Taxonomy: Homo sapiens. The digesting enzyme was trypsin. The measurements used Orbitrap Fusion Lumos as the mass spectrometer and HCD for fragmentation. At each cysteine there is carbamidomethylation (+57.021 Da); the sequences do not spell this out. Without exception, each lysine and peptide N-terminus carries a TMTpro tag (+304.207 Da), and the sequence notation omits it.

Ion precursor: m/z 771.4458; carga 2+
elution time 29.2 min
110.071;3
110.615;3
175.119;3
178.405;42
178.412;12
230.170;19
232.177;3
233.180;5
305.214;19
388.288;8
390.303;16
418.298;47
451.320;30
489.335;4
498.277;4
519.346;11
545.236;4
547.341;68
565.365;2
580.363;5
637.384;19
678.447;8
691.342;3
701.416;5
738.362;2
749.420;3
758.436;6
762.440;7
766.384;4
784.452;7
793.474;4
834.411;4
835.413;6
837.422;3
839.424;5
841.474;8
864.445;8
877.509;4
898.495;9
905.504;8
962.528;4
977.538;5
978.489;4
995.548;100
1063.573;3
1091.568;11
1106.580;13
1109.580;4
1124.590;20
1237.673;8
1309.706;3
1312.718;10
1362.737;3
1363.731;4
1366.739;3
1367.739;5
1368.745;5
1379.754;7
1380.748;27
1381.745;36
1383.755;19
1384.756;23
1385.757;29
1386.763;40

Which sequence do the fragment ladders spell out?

Precursor (2+) at m/z 771.4458: neutral mass 1540.877 Da.

y series from the C-terminal end, starting value H2O + H+ (19.018):
y1 451.320: +432.302 = K(+304.21)
y2 580.363: +129.043 = E
y3 637.384: +57.021 = G
y4 784.452: +147.068 = F
y5 841.474: +57.022 = G
y6 898.495: +57.021 = G
y7 995.548: +97.053 = P
y8 1124.590: +129.042 = E
Step from the final y ion to the whole peptide (MH+): 417.29 = L/I with the terminal +304.21

b ions read from the N-terminal end; the starting point is a proton (1.007):
b1 418.298: +417.291 = L/I with the terminal +304.21
b2 547.341: +129.043 = E
b4 701.416: +154.075 = a gap consistent with G + P
b5 758.436: +57.020 = G
b6 905.504: +147.068 = F
b7 962.528: +57.024 = G
b8 1091.568: +129.040 = E
Mass difference, last b ion to MH+ minus H2O: 432.31 = K(+304.21)

Calculated mass 1540.875 Da; matched peptide LEPGGFGEK. Note that the steps do not separate L from I.

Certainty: 99%
Peak labels:
305.214,intact tag
390.303,a1
418.298,b1
451.320,y1
498.277,y7++
519.346,a2
545.236,int PGGFGE
547.341,b2
580.363,y2
637.384,y3
701.416,b4
758.436,b5
762.440,parent-H2O++
784.452,y4
841.474,y5
877.509,a6
898.495,y6
905.504,b6
962.528,b7
977.538,y7-H2O
995.548,y7
1063.573,a8
1091.568,b8
1106.580,y8-H2O
1124.590,y8